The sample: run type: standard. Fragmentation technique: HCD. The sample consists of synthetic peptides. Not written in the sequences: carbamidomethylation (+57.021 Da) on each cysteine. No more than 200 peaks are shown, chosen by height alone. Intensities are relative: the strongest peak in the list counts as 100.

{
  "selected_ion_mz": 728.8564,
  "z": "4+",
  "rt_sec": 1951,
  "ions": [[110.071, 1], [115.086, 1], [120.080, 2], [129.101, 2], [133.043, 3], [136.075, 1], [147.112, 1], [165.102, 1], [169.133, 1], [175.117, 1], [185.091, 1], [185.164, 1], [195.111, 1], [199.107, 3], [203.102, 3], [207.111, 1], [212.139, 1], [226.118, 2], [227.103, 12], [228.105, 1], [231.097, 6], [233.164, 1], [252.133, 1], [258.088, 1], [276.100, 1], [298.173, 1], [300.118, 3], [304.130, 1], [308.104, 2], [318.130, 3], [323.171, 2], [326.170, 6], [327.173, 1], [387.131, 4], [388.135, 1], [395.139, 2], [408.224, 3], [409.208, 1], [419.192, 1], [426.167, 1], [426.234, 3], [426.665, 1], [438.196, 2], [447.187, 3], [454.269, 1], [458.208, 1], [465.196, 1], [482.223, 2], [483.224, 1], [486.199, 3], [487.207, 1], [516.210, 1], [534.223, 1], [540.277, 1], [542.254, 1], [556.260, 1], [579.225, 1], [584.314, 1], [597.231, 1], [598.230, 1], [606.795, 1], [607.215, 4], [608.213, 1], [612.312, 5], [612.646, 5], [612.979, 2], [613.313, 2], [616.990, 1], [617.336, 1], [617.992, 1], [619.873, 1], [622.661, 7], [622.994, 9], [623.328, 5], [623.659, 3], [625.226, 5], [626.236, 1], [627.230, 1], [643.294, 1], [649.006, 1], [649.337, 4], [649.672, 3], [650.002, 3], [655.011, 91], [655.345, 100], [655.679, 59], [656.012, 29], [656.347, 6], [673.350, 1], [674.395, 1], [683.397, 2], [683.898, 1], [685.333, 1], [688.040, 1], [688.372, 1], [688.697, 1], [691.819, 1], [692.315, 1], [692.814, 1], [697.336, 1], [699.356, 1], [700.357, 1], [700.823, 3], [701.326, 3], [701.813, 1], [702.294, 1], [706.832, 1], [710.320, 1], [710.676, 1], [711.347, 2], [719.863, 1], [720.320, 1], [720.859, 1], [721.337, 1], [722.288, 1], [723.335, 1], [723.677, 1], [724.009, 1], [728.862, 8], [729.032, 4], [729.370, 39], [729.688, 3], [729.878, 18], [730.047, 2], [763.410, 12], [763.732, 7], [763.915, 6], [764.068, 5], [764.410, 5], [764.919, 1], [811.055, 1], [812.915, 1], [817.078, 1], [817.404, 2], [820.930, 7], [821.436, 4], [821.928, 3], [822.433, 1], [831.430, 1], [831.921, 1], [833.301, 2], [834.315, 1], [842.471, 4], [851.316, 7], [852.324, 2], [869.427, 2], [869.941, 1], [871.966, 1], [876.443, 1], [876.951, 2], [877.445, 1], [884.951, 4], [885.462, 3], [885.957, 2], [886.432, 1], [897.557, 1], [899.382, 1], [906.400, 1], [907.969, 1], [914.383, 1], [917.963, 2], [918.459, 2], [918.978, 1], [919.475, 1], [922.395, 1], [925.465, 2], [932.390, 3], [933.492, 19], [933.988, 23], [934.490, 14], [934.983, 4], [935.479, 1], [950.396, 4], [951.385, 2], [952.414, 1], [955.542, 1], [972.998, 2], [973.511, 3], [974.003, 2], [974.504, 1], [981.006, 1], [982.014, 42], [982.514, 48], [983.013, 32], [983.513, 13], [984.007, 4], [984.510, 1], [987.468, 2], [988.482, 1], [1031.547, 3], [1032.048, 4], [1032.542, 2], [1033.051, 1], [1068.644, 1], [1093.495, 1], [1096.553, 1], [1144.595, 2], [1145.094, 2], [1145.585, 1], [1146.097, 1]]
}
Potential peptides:
  TESFCPEVPPQDCGASPRPSLRSLPK (90%)
Mods: only the fixed ones | Formula: C124H198N36O41S2 | Calculated mass: 2911.3957 Da | Explained intensity: 71% | Bonds covered: 14 of 25 | Observed mass: 2911.396 Da
Ion assignments:
147.112 y1
897.557 y8
683.397 y13++
763.410 y14++
820.930 y15++
884.951 y16++
933.492 y17++
622.661 y17+++
982.014 y18++
655.011 y18+++
1031.547 y19++
688.040 y19+++
1144.595 y21++
231.097 b2
318.130 b3
465.196 b4
625.226 b5
722.288 b6
851.316 b7
950.396 b8
129.101 y1-H2O
674.395 y13-H2O++
876.443 y16-NH3++
972.998 y18-H2O++
973.511 y18-NH3++
300.118 b3-H2O
447.187 b4-H2O
607.215 b5-H2O
833.301 b7-H2O
932.390 b8-H2O
203.102 a2
597.231 a5
922.395 a8
185.091 int(SP)
195.111 int(PP)
199.107 int(PE-CO)
226.118 int(PQ)
227.103 int(PE)
258.088 int(CP)
308.104 int(FC)
323.171 int(PPQ)
326.170 int(PEV)
387.131 int(CPE)
395.139 int(SFC)
438.196 int(PPQD)
486.199 int(CPEV)
598.230 int(PPQDC)
120.080 immonium F
133.043 immonium C(cam)
228.105 int(PE) M+1
327.173 int(PEV) M+1
388.135 int(CPE) M+1
487.207 int(CPEV) M+1
608.213 b5-H2O M+1
622.994 y17+++ M+1
623.328 y17+++ M+2
623.659 y17+++ M+3
626.236 b5 M+1
655.345 y18+++ M+1
655.679 y18+++ M+2
656.012 y18+++ M+3
683.898 y13++ M+1
688.372 y19+++ M+1
763.915 y14++ M+1
821.436 y15++ M+1
852.324 b7 M+1
933.988 y17++ M+1
934.490 y17++ M+2
982.514 y18++ M+1
983.013 y18++ M+2
983.513 y18++ M+3
1032.048 y19++ M+1
1032.542 y19++ M+2
1033.051 y19++ M+3
1145.094 y21++ M+1